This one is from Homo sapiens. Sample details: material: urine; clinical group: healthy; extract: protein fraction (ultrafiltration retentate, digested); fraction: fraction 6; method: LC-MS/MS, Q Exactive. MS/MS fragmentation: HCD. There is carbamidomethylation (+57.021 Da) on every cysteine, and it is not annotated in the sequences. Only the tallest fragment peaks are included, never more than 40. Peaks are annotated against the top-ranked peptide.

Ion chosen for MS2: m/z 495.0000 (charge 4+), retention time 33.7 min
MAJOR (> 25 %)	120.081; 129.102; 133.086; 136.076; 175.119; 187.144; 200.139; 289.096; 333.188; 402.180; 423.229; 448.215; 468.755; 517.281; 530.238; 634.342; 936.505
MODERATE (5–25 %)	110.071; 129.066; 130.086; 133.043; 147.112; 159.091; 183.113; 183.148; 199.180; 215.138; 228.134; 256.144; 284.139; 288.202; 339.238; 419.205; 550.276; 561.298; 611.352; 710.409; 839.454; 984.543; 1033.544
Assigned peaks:
y1 +R 175.119
y2 +L 288.202
y5 +VHW 710.409
y6 +E 839.454
y7 +P 936.505
y7^2 468.755
y8^2 +P 517.281
b2 +CQ 289.096
b3 +L 402.180
b4 +Q 530.238
a1 133.043
imm. H 110.071
imm. W 159.091
Interpretation: CQLQVQGEPPEVHWLR as its M+1 isotope (high, 90%)
Elemental formula: C87H134N26O25S
Calculated monoisotopic mass: 1974.9734 Da
Protein: Tyrosine-protein kinase receptor UFO (AXL, P30530)
Organism: Homo sapiens
Observed mass: 1975.971 Da (M+1 peak)